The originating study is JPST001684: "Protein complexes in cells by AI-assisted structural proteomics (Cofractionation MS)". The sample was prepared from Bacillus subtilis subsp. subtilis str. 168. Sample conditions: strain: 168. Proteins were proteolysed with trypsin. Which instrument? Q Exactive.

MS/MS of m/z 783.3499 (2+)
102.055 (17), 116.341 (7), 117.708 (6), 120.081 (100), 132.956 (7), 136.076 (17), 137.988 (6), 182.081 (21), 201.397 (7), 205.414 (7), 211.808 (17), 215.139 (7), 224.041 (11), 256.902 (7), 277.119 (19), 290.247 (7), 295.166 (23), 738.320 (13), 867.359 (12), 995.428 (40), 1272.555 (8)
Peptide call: M[+15.9949]PHNLEEQFEIY 80% / MPH[+15.9949]NLEEQFEIY 5%
Precursor neutral mass: 1564.685 Da
Annotated peaks for the first candidate: 120.081 -> F immonium; 995.428 -> b8; 295.166 -> y2; 182.081 -> y1; 277.119 -> int FE; 102.055 -> E immonium; 136.076 -> Y immonium; 738.320 -> b6; 867.359 -> b7